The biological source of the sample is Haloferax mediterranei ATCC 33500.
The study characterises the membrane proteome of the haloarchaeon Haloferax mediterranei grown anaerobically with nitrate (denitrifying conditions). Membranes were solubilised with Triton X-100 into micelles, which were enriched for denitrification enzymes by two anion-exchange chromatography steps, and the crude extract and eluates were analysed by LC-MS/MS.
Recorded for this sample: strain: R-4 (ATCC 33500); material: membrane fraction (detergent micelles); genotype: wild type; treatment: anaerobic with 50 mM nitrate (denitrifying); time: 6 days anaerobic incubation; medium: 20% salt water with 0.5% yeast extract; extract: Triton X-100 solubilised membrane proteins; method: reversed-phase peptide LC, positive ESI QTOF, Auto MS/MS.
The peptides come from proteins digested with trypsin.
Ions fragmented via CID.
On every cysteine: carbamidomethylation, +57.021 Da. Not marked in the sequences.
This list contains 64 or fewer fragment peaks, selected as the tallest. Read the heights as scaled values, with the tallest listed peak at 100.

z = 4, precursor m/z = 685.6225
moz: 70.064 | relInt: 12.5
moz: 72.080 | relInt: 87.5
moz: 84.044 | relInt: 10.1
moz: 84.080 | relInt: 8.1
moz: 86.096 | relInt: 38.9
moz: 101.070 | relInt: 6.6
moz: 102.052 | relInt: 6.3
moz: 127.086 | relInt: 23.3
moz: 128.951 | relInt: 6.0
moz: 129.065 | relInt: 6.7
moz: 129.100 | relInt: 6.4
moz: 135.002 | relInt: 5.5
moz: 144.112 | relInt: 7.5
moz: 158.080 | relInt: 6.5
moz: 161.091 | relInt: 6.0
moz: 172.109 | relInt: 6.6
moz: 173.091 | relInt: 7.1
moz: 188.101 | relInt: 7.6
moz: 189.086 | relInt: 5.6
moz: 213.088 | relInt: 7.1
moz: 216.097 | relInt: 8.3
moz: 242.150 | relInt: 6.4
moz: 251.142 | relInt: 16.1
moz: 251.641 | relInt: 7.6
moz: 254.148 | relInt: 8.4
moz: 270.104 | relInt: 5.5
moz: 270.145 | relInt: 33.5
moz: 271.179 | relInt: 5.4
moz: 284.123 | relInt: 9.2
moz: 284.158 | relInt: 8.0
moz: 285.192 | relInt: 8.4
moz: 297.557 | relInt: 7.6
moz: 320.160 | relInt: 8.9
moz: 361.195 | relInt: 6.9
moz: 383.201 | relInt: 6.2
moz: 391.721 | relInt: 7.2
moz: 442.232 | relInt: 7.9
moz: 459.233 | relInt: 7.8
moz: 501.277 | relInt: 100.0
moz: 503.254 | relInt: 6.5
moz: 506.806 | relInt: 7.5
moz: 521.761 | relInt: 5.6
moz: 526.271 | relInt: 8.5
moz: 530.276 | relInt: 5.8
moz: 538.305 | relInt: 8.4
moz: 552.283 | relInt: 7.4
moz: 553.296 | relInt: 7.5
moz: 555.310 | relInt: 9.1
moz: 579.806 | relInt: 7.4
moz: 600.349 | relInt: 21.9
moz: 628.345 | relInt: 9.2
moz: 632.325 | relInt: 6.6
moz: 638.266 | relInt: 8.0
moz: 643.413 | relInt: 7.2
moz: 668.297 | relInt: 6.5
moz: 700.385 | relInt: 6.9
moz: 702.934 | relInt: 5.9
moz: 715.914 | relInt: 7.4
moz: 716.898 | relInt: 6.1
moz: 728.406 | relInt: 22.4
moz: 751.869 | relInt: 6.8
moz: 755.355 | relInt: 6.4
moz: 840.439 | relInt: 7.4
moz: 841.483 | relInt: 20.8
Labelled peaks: P immonium at 70.064, V immonium at 72.080, E-H2O immonium at 84.044, L/I immonium at 86.096, Q immonium at 101.070, a2 at 161.091, int. TA at 173.091, b2 at 189.086, int. IQ at 242.150, y5²⁺ at 251.142, int. VPG at 254.148, b3-H2O at 270.145, int. VK[Carbamyl] at 271.179, int. GEP at 284.123, int. SVP at 284.158, int. K[Carbamyl]I at 285.192, int. VGY at 320.160, b5 at 442.232, y5 at 501.277, y9²⁺ at 506.806, int. PGIVGE at 553.296, b6 at 555.310, y6 at 600.349, y13²⁺ at 715.914, y7 at 728.406, b9 at 840.439, y8 at 841.483
Proposed sequence: TSVPGIVGEPAETAVGYVK[Carbamyl]IQVPASAR
Estimated probability: 40%
Close rivals: -